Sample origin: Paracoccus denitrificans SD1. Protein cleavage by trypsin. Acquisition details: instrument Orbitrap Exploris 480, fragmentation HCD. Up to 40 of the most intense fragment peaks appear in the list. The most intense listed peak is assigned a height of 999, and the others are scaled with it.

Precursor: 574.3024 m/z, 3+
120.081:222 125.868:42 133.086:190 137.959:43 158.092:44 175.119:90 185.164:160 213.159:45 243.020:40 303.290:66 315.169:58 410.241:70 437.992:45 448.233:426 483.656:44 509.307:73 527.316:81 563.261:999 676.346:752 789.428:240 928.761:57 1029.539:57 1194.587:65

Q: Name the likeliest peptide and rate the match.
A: IVNTVFEEIIDAMAR
Estimated probability: 0.99

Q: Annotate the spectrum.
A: 175.119 -> y1, 448.233 -> y4, 563.261 -> y5, 676.346 -> y6, 789.428 -> y7, 1194.587 -> y10, 213.159 -> b2, 527.316 -> b5, 158.092 -> y1-NH3, 410.241 -> b4-H2O, 509.307 -> b5-H2O, 185.164 -> a2, 120.081 -> Imm-F

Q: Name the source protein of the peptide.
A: Integration host factor subunit beta (ihfB, A1B8K9), residues 25 to 39.